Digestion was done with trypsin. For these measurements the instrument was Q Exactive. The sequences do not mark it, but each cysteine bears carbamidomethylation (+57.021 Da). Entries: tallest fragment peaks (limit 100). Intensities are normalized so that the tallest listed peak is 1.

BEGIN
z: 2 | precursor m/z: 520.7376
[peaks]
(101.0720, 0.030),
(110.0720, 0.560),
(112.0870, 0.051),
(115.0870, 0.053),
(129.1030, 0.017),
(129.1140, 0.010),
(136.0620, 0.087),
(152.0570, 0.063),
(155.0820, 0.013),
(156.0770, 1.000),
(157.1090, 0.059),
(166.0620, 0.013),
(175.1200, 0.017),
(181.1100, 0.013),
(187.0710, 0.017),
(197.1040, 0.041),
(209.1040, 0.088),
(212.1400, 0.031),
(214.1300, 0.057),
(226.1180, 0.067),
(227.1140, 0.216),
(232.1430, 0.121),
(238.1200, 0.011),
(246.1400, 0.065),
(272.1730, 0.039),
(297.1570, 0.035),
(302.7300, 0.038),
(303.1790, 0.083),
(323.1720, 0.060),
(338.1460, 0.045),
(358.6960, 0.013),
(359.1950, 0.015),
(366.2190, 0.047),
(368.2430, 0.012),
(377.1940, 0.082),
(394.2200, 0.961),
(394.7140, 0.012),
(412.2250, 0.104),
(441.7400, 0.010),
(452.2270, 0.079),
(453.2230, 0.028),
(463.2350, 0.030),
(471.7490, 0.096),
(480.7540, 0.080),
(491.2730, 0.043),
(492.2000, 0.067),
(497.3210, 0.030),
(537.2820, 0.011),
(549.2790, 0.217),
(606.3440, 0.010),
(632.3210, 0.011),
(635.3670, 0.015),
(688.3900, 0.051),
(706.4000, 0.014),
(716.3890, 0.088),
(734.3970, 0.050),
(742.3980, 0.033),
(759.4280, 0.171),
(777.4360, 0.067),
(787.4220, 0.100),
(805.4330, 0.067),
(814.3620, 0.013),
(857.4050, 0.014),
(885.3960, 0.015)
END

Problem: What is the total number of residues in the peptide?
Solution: It has 9 residues.

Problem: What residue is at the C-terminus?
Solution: Histidine, H.

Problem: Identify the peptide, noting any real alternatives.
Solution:
1. RGPT[+79.9663]PPQAH, secure

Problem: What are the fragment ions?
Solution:
156.0770  y1
394.2200  b4-H3PO4
110.0720  immonium H
549.2790  y5
227.1140  y2
787.4220  b8-H3PO4
471.7490  parent-H3PO4++
209.1040  y2-H2O
716.3890  b7-H3PO4
452.2270  y4
492.2000  b4
226.1180  int. PQ
246.1400  b5-H3PO4++
323.1720  int. PPQ
214.1300  b2
112.0870  immonium R-NH3
338.1460  y3-NH3
491.2730  b5-H3PO4
197.1040  b2-NH3
297.1570  int. PQA
101.0720  immonium Q
885.3960  b8
857.4050  a8
814.3620  b7
358.6960  b7-H3PO4++
155.0820  int. GP
632.3210  y6-H3PO4
129.1140  a1